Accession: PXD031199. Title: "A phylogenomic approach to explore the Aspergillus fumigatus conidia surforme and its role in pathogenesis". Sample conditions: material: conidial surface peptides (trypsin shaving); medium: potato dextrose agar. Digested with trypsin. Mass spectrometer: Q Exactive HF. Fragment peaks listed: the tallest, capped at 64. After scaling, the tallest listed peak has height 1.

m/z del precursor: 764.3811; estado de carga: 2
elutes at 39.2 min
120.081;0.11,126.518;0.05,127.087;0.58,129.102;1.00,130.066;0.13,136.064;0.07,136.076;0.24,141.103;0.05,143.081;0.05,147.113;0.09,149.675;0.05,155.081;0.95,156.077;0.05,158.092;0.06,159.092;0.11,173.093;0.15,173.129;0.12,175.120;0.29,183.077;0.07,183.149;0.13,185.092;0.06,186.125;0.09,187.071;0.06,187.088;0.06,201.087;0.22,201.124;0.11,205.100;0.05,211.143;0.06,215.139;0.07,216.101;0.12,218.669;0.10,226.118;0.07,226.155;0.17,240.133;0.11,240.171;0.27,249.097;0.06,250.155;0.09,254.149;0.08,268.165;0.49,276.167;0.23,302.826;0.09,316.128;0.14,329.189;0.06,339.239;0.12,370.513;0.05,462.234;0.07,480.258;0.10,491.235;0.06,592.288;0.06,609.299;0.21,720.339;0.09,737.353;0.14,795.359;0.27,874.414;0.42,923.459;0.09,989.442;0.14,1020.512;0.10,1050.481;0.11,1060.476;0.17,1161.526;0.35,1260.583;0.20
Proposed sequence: GPIVTADHQGFETR (confidence 99%)
PTMs: none; Molecular formula: C66H102N20O22; Calculated monoisotopic mass: 1526.7478 Da; Backbone bonds with an ion: 10 of 13; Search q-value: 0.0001; Observed mass: 1526.748 Da
Peak annotations: 120.08 -> imm(F), 127.09 -> a2, 155.08 -> b2, 158.09 -> y1-NH3, 173.09 -> internal TA, 173.13 -> internal VT-CO, 175.12 -> y1, 183.15 -> internal PI-CO, 187.07 -> internal AD, 201.12 -> internal VT, 211.14 -> internal PI, 240.17 -> a3, 250.16 -> b3-H2O, 268.17 -> b3, 276.17 -> y2, 609.30 -> y5, 737.35 -> y6, 874.41 -> y7, 989.44 -> y8, 1060.48 -> y9, 1161.53 -> y10, 1260.58 -> y11